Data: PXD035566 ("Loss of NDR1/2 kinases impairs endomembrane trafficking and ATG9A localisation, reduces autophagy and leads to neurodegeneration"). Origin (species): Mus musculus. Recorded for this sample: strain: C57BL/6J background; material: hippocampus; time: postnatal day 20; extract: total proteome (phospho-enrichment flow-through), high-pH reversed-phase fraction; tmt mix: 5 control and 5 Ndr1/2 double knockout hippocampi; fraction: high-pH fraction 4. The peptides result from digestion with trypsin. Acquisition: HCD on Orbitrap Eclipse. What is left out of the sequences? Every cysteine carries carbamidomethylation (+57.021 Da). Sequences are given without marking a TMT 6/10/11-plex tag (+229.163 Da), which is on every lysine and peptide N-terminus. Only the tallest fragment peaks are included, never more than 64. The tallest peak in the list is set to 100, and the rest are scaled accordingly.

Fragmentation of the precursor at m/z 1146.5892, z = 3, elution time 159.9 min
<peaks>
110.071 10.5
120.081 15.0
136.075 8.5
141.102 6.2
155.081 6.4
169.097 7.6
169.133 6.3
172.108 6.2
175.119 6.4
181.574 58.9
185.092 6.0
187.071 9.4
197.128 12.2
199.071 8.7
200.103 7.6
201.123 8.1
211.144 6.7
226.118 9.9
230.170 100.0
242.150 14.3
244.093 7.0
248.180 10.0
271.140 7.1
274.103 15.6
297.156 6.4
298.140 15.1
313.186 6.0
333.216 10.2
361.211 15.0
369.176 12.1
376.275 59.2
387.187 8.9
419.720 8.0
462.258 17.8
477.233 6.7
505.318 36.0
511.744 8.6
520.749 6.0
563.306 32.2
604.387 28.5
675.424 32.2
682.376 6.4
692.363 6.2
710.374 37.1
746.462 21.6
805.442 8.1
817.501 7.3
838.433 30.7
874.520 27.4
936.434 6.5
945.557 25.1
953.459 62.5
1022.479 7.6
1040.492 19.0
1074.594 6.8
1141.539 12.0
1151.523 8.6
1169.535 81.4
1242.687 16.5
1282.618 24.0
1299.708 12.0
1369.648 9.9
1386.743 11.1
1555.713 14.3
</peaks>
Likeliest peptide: MTTFQDSELSGELQAALSGPAEAGAAAVEK (near certain, 99%)
Theoretical neutral mass: 3436.7438 Da
Precursor mass error: +0.6 ppm
Explained intensity: 84%
From protein: Caskin-1 (Caskin1, Q6P9K8)
Protein's organism: Mus musculus
Order not shown by the fragments: G11-E12, L13-L17, P20-A21
Assigned peaks: 230.170 intact tag, 1169.535 b8, 953.459 b6, 376.275 y1, 710.374 b4, 505.318 y2, 563.306 b3, 675.424 y4, 838.433 b5, 604.387 y3, 874.520 y7, 945.557 y8, 1282.618 b9, 746.462 y5, 1040.492 b7, 462.258 b2, 1242.687 y11, 274.103 SGE internal, 298.140 PAE internal, 361.211 b1, 120.081 immonium F, 242.150 LQ internal, 1555.713 b12, 369.176 PAEA internal, 1141.539 a8, 1299.708 y12, 1386.743 y13, 333.216 a1, 1369.648 b10, 226.118 GPA internal, 187.071 GE internal, 387.187 ELSG internal, 1151.523 b8-H2O, 201.123 LS internal, 1022.479 b7-H2O, 169.097 PA internal, 200.103 QA internal, 817.501 y6, 271.140 QAA internal, 244.093 QD internal, 1074.594 y9, 936.434 b6-NH3, 682.376 a4, 155.081 GP internal, 172.108 QA-CO internal, 141.102 PA-CO internal, 692.363 b4-H2O, 313.186 LQA internal